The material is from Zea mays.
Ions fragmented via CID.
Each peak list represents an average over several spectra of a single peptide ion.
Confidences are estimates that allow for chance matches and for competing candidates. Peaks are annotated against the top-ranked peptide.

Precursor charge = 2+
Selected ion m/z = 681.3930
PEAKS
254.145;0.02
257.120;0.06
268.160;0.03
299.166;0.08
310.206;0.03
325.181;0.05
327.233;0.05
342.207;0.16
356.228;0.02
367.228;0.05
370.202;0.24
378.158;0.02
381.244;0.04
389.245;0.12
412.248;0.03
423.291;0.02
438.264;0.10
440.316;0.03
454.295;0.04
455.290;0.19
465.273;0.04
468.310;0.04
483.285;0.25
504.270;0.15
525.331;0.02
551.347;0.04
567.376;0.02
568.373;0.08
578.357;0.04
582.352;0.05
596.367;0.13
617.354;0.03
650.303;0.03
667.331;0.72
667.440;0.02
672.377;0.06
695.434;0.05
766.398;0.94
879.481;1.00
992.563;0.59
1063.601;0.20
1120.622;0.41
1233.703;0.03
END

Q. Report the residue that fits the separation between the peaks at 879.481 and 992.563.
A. A difference of 113.082 is observed; it matches leucine or isoleucine (L/I), residue mass 113.084.

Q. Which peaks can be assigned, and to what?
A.
- y3 +ITR, 389.25
- y4 +D, 504.27
- y5 +Y, 667.33
- y6 +V, 766.40
- y7 +L, 879.48
- y8 +L, 992.56
- y9 +A, 1063.60
- y10 +G, 1120.62
- y11 +L, 1233.70
- y11²⁺, 617.35
- b4, 299.17
- b5 +A, 370.20
- b6 +L, 483.29
- b7 +L, 596.37
- b8 +V, 695.43
- y5-NH3, 650.30
- b6-H2O, 465.27
- b7-H2O, 578.36
- a5, 342.21
- a6, 455.29
- a7, 568.37
- a8, 667.44
- precursor-H2O²⁺, 672.38
- internal VYD, 378.16

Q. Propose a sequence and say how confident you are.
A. GALGALLVYDITR
Confidence: 0.99

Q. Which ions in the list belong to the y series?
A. y3, y4, y5, y6, y7, y8, y9, y10 and y11.

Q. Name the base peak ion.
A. m/z 879.481 is identified as y7, representing the last 7 residues (LVYDITR), charge 1+.